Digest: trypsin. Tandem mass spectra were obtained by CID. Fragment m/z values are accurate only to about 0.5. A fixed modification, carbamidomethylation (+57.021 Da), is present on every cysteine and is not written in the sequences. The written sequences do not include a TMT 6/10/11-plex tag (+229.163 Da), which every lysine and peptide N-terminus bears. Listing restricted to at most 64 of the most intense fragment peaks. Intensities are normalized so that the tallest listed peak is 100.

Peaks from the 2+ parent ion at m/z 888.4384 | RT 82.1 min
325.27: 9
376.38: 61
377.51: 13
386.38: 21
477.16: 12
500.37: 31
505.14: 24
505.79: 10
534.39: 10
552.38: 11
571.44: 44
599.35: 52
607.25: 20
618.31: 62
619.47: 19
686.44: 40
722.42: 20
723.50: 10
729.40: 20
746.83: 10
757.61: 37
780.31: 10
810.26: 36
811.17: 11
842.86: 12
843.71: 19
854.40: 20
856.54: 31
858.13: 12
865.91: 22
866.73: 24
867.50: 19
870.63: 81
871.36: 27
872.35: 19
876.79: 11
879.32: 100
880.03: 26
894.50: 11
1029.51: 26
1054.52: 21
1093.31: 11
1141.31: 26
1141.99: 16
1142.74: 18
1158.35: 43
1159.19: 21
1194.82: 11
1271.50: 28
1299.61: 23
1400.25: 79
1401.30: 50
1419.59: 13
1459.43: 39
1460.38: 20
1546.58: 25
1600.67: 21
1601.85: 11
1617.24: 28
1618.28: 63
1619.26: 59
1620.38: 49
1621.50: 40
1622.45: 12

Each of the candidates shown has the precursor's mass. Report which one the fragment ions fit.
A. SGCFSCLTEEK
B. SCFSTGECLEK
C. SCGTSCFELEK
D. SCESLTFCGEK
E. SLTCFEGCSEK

Best fit: C
Matched b and y ions: 7 for A, 9 for B, 16 for C, 9 for D and 5 for E.

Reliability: 0.99
Annotation:
| m/z | ion |
|---|---|
| 376.38 | y1 |
| 505.14 | y2 |
| 618.31 | y3 |
| 894.50 | y5 |
| 1054.52 | y6 |
| 1141.31 | y7 |
| 571.44 | y7 2+ |
| 1299.61 | y9 |
| 1459.43 | y10 |
| 477.16 | b2 |
| 534.39 | b3 |
| 722.42 | b5 |
| 1029.51 | b7 |
| 1158.35 | b8 |
| 1271.50 | b9 |
| 1400.25 | b10 |
| 729.40 | y4-H2O |
| 607.25 | a4 |
| 879.32 | parent-H2O 2+ |
| 377.51 | y1 iso1 |
| 619.47 | y3 iso1 |
| 723.50 | b5 iso1 |
| 1159.19 | b8 iso1 |
| 1401.30 | b10 iso1 |
| 1460.38 | y10 iso1 |